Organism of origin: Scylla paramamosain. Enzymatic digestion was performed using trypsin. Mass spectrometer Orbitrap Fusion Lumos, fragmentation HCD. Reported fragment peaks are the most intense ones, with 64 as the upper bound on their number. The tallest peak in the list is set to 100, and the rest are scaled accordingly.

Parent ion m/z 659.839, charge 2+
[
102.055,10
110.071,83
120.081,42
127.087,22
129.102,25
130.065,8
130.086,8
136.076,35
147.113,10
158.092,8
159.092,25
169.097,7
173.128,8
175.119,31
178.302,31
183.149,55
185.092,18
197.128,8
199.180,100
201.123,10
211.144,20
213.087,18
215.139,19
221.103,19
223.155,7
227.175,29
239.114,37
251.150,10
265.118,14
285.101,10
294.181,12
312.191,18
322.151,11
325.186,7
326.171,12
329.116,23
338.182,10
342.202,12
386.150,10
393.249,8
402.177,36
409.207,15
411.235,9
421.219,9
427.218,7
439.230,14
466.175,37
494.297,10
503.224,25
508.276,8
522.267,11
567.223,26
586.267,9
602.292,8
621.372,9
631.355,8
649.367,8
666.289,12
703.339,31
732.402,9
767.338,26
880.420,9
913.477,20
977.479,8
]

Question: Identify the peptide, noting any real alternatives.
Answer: LLDPITVTHM(+15.99)Y (confidence 0.99)

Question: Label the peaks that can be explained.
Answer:
ion	m/z
a2	199.180
Imm-H	110.071
y3	466.175
y3-64	402.177
Imm-Y	136.076
y6-64	703.339
b2	227.175
y6	767.338
y4	567.223
y4-64	503.224
y2	329.116
y8-64	913.477
int. PIT	312.191
y2-64	265.118
int. TVTH	439.230
y5	666.289
int. LDP	326.171
int. PIT-18	294.181
b3	342.202
int. THM(+15.99)	386.150
int. VTH	338.182
y7	880.420
y5-64	602.292
int. PITVTH	649.367
y8	977.479
int. DPIT	427.218

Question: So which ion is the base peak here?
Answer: The ion observed at m/z 199.180 is a2. It represents the first 2 residues (LL), charge 1+, minus CO.